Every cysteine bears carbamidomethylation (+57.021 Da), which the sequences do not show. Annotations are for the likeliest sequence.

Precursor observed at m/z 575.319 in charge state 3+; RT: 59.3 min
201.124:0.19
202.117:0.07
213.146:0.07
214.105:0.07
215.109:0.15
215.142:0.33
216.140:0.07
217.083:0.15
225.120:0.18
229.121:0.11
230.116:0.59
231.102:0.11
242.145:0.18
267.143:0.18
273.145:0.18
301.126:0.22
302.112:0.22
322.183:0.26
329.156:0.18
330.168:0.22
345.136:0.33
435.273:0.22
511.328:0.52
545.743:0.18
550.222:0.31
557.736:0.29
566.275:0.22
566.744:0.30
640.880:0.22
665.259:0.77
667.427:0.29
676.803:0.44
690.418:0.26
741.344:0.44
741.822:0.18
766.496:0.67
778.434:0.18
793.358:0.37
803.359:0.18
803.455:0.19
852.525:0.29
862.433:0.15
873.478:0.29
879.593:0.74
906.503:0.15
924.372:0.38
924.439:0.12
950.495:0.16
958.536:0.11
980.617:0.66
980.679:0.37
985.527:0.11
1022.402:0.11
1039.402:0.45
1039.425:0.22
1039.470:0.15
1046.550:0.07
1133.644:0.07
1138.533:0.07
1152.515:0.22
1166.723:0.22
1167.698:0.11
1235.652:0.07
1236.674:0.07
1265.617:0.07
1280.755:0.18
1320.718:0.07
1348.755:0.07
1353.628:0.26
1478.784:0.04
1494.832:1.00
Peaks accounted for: 1494.832: y13, 879.593: y8, 766.496: y7, 980.617: y9, 230.116: b2, 511.328: y5, 345.136: b3, 667.427: y6, 690.418: y12 2+, 1166.723: y10, 640.880: y11 2+, 803.455: y14-NH3 2+, 1280.755: y11, 202.117: a2
Possible sequences:
* TQDVNWTIVRPPGLK	99%
Elemental formula: C78H126N22O22
Monoisotopic mass: 1722.9417 Da
Share of listed intensity explained: 34%
Bonds covered: 9 of 14
Precursor neutral mass: 1722.935 Da

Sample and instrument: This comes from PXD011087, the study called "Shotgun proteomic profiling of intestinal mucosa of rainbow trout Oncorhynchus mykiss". Sample origin: Oncorhynchus mykiss. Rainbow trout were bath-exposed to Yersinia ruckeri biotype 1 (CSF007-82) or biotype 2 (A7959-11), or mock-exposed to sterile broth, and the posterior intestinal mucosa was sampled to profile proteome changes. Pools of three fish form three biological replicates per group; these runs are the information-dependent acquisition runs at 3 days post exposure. Recorded for this sample: material: posterior intestinal mucosa; treatment: Yersinia ruckeri biotype 2 (A7959-11) bath exposure; time: 3 days post exposure; extract: FASP tryptic digest. Digestion: trypsin. Measured on TripleTOF 5600.